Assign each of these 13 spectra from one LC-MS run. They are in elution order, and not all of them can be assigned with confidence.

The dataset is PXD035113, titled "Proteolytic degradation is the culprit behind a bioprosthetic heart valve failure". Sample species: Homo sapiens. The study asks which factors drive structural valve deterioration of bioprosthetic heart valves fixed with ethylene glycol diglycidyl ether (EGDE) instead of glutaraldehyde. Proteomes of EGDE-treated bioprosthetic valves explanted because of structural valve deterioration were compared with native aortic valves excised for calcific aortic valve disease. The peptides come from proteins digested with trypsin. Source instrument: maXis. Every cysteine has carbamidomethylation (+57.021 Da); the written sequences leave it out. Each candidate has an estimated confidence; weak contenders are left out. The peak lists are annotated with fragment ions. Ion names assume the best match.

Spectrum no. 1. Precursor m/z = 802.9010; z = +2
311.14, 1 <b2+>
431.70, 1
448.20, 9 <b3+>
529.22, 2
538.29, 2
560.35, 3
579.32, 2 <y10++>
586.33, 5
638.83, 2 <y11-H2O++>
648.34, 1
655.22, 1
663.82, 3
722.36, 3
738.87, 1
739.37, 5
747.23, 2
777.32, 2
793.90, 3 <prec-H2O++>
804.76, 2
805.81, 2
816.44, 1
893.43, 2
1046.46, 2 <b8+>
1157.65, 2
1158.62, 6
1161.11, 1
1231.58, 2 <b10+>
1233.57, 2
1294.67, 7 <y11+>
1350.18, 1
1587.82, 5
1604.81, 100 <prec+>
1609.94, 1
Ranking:
1. FYHPEKEDGKLNK (confidence 90%)
Modifications: none
Calculated mass: 1603.7995 Da
Share of listed intensity explained: 69%

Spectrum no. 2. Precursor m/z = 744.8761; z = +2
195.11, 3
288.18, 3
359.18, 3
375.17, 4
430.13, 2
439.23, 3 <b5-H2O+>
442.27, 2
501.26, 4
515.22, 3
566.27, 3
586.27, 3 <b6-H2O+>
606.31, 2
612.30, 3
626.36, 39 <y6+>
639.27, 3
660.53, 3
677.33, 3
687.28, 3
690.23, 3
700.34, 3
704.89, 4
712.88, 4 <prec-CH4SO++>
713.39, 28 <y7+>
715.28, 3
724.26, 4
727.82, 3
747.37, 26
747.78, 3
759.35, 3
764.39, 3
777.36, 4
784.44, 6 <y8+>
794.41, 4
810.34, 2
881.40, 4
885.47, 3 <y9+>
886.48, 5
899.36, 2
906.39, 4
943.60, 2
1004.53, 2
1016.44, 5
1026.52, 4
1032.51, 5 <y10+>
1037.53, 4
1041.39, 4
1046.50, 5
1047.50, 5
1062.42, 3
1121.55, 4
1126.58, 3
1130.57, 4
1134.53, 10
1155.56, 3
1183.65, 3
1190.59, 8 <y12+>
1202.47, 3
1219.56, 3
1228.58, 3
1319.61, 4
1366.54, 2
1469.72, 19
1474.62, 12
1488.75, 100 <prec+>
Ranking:
1. LGQASM[Oxidation]TASPPGSLR (confidence 90%)
Modifications: oxidation on M6
Calculated mass: 1487.7402 Da
Share of listed intensity explained: 46%

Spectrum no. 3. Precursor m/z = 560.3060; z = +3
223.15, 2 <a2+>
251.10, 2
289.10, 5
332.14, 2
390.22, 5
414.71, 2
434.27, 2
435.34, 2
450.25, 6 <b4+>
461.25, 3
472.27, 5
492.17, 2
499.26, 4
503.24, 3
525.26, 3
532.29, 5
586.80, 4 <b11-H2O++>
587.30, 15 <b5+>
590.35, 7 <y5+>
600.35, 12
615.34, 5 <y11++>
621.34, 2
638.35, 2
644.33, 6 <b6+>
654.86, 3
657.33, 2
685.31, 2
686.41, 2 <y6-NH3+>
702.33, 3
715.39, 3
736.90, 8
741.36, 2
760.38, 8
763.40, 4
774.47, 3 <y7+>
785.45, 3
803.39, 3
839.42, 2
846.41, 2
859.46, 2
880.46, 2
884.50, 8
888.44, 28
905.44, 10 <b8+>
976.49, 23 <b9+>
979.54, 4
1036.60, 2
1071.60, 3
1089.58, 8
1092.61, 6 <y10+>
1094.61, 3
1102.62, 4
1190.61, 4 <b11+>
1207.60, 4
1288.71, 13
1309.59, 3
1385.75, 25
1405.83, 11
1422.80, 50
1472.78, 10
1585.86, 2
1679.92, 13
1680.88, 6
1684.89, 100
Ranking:
1. HIAQHGFNAITQTIK (confidence 99%)
Modifications: none
Calculated mass: 1677.8951 Da
Share of listed intensity explained: 19%

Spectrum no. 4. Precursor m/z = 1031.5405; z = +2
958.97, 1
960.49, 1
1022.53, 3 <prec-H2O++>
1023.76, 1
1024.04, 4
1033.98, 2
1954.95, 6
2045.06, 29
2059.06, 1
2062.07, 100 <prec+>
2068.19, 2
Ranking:
1. QKLGPHAGDVEGHLSFLEK (confidence 60%)
2. another sequence or form (confidence 40%)

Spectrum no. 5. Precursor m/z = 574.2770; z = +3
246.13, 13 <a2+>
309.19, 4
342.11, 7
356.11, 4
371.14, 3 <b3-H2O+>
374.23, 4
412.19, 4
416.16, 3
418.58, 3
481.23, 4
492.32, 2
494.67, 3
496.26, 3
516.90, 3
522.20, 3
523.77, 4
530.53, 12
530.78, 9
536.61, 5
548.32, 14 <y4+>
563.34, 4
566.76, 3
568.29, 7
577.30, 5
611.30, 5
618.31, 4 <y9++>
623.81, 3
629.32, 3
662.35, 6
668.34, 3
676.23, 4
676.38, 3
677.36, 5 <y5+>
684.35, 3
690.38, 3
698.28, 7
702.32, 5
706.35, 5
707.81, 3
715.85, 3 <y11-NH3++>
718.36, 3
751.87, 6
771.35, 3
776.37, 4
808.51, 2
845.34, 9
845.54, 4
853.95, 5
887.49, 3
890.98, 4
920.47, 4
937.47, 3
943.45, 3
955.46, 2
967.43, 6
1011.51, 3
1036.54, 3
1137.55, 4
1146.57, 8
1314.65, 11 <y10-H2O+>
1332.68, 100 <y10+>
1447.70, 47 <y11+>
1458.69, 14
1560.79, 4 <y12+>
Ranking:
1. CIDPIRCEEPYLR (confidence 99%)
Modifications: only the fixed ones
Calculated mass: 1719.8073 Da
Share of listed intensity explained: 46%

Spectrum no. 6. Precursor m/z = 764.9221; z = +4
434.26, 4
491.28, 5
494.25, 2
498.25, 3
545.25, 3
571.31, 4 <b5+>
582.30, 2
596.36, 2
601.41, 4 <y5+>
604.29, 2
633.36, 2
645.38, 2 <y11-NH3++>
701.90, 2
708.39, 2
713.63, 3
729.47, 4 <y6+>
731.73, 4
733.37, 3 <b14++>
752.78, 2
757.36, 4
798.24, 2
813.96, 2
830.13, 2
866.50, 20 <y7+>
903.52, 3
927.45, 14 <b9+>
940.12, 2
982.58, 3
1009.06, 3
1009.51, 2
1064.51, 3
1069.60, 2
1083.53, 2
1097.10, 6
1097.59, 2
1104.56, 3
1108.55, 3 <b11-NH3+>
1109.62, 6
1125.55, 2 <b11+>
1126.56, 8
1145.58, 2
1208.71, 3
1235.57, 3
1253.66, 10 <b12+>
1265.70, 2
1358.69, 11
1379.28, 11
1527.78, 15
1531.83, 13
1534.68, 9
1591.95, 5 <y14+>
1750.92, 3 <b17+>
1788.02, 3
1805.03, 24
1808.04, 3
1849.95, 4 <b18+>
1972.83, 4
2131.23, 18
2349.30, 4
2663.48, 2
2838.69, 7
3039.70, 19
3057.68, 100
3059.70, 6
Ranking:
1. VSDIRPGSDPTKPDATLVVKNHQLIVTR (confidence 90%)
Modifications: none
Calculated mass: 3055.6778 Da
Share of listed intensity explained: 18%

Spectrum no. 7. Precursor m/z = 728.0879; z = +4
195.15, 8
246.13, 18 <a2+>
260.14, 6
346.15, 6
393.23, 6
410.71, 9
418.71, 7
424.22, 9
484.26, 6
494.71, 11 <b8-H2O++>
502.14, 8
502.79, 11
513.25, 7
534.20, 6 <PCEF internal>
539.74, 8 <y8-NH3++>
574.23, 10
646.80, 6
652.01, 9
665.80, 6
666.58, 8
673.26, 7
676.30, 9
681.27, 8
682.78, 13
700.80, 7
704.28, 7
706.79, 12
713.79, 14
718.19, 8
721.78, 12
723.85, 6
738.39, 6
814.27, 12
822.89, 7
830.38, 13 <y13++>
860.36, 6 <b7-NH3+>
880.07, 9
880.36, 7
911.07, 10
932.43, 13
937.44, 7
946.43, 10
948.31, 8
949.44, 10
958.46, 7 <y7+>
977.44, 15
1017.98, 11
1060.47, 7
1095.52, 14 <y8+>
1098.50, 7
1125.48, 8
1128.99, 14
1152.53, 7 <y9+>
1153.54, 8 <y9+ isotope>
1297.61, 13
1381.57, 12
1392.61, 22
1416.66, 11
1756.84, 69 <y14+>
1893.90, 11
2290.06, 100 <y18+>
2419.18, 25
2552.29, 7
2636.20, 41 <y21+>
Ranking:
1. CISMKPCEFPEIQHGHLYYENTR (confidence 90%)
Modifications: only the fixed ones
Calculated mass: 2908.3095 Da
Share of listed intensity explained: 39%

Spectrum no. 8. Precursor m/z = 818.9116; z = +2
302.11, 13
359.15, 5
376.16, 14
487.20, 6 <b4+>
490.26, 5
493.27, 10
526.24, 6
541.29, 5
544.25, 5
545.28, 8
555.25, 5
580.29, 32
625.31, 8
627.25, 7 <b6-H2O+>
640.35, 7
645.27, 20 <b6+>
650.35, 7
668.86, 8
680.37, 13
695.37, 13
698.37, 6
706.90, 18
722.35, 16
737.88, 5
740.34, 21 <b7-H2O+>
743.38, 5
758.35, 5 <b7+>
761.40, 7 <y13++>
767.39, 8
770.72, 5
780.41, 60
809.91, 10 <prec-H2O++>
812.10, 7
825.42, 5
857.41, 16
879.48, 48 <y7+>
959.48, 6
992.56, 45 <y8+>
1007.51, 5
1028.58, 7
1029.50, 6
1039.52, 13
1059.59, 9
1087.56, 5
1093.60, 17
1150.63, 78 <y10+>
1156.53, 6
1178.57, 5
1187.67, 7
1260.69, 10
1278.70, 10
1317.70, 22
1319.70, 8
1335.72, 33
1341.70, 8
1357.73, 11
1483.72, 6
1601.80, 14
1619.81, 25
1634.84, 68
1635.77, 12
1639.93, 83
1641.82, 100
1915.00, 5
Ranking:
1. DEELASLRKASDFR (confidence 60%)
2. DEELASLKRASDFR (confidence 5%)
3. another sequence or form (confidence 35%)

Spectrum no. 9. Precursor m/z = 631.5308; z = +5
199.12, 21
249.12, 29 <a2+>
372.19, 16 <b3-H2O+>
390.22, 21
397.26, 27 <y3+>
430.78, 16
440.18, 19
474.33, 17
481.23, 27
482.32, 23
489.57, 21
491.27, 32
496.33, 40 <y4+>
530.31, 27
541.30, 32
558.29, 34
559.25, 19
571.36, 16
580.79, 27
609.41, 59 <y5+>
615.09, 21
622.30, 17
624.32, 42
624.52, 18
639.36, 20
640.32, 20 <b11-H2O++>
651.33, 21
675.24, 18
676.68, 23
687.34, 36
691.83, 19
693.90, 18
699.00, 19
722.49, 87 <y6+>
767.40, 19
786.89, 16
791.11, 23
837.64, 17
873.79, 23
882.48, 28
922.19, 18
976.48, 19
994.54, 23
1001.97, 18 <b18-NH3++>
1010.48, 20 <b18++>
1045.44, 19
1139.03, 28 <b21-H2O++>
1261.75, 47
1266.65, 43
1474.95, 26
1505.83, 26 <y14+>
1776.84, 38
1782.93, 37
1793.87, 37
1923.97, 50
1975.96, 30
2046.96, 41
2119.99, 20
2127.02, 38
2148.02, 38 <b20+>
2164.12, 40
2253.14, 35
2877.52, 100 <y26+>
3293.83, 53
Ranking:
1. EFLEYHRPPGALHTCGGPGAFHLIVHLK (confidence 90%)
Modifications: only the fixed ones
Calculated mass: 3152.6131 Da
Share of listed intensity explained: 27%

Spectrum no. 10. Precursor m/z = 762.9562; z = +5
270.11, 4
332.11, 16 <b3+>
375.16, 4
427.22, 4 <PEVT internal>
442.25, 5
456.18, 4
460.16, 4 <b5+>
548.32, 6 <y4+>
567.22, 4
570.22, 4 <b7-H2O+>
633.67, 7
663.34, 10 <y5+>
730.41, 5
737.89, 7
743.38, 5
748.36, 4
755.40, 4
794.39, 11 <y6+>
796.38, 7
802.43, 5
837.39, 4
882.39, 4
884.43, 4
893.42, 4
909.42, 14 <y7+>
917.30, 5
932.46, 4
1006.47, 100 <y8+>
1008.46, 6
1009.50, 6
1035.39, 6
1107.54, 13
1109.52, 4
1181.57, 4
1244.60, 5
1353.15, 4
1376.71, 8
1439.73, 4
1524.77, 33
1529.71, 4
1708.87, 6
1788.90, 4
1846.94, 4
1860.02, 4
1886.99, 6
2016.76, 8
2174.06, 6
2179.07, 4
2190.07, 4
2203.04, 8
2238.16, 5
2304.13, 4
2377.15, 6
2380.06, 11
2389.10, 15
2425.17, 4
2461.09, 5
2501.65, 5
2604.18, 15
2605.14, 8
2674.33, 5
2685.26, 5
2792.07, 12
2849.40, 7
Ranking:
1. SEDAGGAEGETPHMLLRPHVFM[Oxidation]PEVTPDMDYLPR (confidence 45%)
2. SEDAGGAEGETPHM[Oxidation]LLRPHVFMPEVTPDMDYLPR (confidence 15%)
3. another sequence or form (confidence 40%)

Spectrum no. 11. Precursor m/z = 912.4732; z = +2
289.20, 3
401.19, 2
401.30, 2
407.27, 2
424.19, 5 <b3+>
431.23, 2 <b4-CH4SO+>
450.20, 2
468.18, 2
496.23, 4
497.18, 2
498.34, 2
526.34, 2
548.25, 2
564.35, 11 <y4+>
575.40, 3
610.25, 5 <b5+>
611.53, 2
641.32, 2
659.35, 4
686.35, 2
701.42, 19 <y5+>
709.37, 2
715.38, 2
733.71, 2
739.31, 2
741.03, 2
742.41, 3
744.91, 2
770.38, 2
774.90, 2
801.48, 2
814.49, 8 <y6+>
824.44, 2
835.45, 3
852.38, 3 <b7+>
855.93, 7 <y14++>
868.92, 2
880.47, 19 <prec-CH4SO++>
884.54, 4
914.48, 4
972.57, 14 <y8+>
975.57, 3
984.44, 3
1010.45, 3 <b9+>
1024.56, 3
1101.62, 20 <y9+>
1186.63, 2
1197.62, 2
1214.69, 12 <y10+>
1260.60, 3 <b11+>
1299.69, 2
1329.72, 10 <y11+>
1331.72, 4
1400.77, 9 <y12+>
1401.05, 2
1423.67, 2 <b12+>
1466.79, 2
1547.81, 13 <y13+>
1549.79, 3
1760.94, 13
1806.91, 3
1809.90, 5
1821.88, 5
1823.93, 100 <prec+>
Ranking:
1. IYM[Oxidation]ADLESALHYILR (confidence 99%)
Modifications: oxidation on M3
Calculated mass: 1822.9288 Da
Share of listed intensity explained: 68%

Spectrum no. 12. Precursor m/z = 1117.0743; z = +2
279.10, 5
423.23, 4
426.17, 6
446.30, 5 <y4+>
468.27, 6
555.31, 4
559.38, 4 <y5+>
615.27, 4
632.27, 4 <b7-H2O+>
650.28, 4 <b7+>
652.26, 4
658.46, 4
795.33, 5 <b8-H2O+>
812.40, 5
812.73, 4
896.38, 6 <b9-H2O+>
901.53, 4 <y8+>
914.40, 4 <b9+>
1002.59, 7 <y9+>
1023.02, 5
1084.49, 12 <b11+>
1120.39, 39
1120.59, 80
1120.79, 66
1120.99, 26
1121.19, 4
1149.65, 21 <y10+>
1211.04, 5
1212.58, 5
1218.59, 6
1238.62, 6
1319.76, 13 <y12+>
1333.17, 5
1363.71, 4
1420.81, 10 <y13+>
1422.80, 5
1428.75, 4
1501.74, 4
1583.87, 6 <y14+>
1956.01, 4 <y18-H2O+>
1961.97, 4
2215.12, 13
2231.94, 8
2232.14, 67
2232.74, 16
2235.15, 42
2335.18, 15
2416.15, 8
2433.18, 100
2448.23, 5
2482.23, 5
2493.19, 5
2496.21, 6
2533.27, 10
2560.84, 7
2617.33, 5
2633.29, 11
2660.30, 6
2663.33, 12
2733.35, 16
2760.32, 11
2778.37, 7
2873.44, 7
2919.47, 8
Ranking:
1. STAAMSTYTGIFTDQVLSVLK (confidence 90%)
Modifications: none
Calculated mass: 2232.1348 Da
Share of listed intensity explained: 13%

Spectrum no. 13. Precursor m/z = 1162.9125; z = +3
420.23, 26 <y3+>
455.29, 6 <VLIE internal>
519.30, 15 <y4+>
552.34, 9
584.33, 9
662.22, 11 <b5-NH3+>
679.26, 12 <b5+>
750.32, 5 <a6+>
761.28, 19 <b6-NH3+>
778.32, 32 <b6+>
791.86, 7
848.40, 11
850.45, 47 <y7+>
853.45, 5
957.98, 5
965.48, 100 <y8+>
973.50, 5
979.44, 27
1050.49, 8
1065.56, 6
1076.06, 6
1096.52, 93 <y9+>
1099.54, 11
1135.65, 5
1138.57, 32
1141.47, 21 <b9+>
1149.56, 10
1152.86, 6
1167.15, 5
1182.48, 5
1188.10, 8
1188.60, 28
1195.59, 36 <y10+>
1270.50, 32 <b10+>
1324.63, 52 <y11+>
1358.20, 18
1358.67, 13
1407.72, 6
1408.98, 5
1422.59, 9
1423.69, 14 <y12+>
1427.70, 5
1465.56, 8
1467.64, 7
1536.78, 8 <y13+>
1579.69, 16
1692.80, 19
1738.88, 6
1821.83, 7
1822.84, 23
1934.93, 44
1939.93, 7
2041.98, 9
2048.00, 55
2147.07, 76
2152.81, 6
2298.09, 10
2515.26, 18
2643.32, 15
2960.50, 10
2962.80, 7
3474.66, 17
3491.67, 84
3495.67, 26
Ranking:
1. QCDQFVAEYEP[Oxidation]VLIEILVEVMDPSFVCLK (confidence 90%)
Modifications: oxidation on P11
Calculated mass: 3485.6809 Da
Share of listed intensity explained: 42%